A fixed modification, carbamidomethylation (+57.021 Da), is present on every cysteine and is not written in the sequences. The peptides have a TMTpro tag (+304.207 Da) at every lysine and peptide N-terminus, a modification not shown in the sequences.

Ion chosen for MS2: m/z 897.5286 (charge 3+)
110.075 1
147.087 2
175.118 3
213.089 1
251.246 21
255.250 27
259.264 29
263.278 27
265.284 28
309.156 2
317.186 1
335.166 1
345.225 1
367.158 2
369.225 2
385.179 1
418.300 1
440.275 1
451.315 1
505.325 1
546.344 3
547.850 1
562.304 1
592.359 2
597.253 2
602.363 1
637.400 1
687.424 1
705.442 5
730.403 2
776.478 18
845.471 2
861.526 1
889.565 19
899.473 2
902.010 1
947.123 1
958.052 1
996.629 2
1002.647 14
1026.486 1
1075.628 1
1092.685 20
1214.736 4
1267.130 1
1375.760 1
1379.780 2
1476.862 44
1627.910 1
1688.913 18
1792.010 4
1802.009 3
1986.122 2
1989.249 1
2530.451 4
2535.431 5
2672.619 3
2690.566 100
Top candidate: LSSLAIIPDPGTEPPPKPPR, 0.99
Mods: only the fixed ones | Error: -0.9 ppm | Explained intensity: 59% | Bond coverage: 12 of 19 | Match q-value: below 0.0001 | Measured neutral mass: 2689.564 Da | Order taken from the database: P8-D9, G11-E13, P14-K17
Annotated peaks:
175.118,y1
367.158,internal PDPG
369.225,y3
418.300,b1
505.325,b2
592.359,b3
597.253,internal PDPGTE
602.363,y8-H2O²⁺
687.424,b4-H2O
705.442,b4
730.403,y11-NH3²⁺
776.478,b5
889.565,b6
958.052,y15²⁺
1002.647,b7
1092.685,y7
1214.736,b9
1379.780,y10
1476.862,y11
1688.913,y13
1802.009,y14
1986.122,y16
2690.566,p

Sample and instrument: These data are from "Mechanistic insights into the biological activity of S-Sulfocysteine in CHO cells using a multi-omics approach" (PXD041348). Source species: Cricetulus griseus. Sample details: run type: fraction series; strain: CHO-K1 GS; material: cells; extract: tryptic peptides, high pH reversed-phase fraction; fraction: fraction 4. Digested with trypsin. Instrument | timsTOF Pro.